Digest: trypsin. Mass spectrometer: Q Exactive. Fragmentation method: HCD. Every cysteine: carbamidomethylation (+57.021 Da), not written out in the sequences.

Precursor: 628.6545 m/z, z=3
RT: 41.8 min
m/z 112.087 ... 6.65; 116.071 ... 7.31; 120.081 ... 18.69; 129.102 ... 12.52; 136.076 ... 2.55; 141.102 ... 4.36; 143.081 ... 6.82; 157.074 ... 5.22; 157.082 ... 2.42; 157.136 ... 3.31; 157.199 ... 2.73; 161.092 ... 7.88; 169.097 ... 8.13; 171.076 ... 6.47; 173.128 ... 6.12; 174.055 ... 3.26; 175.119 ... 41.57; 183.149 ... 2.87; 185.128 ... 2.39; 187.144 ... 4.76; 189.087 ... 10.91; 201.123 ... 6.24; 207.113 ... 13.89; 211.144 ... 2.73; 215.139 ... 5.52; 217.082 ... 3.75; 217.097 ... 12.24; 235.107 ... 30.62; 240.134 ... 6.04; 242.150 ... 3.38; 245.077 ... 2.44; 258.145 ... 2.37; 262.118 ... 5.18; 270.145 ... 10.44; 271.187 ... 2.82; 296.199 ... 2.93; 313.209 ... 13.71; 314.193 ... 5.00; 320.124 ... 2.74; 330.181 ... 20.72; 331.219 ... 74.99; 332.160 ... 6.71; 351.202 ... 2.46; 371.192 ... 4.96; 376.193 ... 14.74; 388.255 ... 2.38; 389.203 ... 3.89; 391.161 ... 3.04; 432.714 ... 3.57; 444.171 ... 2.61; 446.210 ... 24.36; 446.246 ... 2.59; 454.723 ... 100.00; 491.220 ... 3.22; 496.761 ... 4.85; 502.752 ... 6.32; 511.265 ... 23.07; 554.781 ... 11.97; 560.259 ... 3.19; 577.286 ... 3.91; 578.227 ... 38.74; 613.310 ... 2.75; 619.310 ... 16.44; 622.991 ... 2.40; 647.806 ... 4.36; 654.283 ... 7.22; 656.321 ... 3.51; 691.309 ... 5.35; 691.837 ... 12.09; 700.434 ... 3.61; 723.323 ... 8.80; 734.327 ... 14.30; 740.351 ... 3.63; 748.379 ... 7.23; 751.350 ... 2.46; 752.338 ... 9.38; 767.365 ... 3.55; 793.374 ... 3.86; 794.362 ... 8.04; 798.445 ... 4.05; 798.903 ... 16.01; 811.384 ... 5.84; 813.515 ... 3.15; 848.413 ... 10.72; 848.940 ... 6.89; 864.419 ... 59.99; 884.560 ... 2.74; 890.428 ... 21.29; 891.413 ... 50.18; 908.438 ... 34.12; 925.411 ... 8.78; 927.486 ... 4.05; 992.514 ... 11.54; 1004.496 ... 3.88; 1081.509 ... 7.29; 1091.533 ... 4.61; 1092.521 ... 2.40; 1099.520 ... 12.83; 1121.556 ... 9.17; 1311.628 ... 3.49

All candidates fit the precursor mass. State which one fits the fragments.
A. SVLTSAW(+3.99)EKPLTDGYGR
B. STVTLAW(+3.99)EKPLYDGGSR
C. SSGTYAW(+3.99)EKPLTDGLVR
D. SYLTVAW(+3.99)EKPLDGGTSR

B, i.e. STVTLAW(+3.99)EKPLYDGGSR.

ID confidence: fairly confident, 90%
Assigned peaks: imm R-NH3 at 112.087 | imm Y at 136.076 | a2 at 161.092 | b2-H2O at 171.076 | y1 at 175.119 | b2 at 189.087 | b3-H2O at 270.145 | b4-H2O at 371.192 | y4 at 376.193 | b4 at 389.203 | int. AW(+3.99)E at 391.161 | y8 2+ at 432.714 | y5 at 491.220 | y9 2+ at 496.761 | y11-NH3 2+ at 647.806 | y6 at 654.283 | y11 2+ at 656.321 | y12 2+ at 691.837 | y13 2+ at 748.379 | y7 at 767.365 | y14 2+ at 798.903 | y8 at 864.419 | y9 at 992.514 | y10 at 1121.556 | y11 at 1311.628